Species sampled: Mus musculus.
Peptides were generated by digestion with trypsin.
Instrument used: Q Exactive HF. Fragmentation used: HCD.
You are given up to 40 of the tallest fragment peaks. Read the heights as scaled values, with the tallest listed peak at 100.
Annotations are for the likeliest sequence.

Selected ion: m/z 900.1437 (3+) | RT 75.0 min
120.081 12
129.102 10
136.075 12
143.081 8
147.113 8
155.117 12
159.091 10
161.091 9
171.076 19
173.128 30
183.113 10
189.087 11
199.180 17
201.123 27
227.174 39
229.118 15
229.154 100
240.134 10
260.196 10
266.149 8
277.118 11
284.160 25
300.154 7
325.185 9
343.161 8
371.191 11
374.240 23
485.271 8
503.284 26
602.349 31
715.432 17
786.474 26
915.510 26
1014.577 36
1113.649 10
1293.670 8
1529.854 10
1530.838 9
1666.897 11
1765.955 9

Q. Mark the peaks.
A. y9 (1014.577), y5 (602.349), a2 (173.128), b2 (201.123), y8 (915.510), y4 (503.284), y7 (786.474), b3-H2O (284.160), y3 (374.240), int ST-H2O (171.076), y6 (715.432), int DL (229.118), int ST (189.087), y15 (1666.897), b4-H2O (371.191), y14 (1529.854), b2-H2O (183.113), y10 (1113.649), y1-H2O (129.102), y2 (260.196), int ST-CO (161.091), y16 (1765.955), int VEN (343.161), int AA (143.081), y1 (147.113), y4-H2O (485.271), int VEA (300.154)

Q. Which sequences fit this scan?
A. LSTSTDAASVVHSTDLVVEAIVENLK
Certainty: secure

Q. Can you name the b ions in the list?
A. b2.

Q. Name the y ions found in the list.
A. y1, y2, y3, y4, y5, y6, y7, y8, y9, y10, y14, y15 and y16.

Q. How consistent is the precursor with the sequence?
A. Calc. m/z 900.1430, error +0.7 ppm.